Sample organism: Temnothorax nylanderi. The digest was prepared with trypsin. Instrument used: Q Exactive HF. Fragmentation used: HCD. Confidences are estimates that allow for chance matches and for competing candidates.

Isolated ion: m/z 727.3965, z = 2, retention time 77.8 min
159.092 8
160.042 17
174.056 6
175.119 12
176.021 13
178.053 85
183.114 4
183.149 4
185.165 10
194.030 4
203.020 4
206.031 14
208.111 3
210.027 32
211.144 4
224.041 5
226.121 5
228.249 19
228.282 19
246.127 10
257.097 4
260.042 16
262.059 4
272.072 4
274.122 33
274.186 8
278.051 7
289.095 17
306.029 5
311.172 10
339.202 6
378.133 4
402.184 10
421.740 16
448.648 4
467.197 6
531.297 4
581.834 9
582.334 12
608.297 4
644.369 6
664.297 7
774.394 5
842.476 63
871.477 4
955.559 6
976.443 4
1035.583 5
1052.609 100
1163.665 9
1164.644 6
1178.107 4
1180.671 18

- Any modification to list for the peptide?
  Yes, it bears carbamidomethylation on C2.

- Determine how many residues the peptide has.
  Its length is 12 residues.

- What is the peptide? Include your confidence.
  LC[Carbamidomethyl]QPLPTLQEVR - 99%

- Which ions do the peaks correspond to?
  y1: 175.119
int. PL-CO: 183.149
int. PL: 211.144
int. QP: 226.121
a2: 246.127
b2: 274.122
y2: 274.186
int. C[Carbamidomethyl]Q: 289.095
int. QPL: 339.202
b3: 402.184
y7^2: 421.740
y4: 531.297
y10-H2O^2: 581.834
y10-NH3^2: 582.334
y5: 644.369
y7: 842.476
y8: 955.559
y9-NH3: 1035.583
y9: 1052.609
y10: 1180.671

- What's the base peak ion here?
  What appears at m/z 1052.609 is y9, namely the last 9 residues (PLPTLQEVR), charge 1+.

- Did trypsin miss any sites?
  Missed cleavages: none.

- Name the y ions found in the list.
  y1, y2, y4, y5, y7, y8, y9 and y10.

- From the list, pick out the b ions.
  b2 and b3.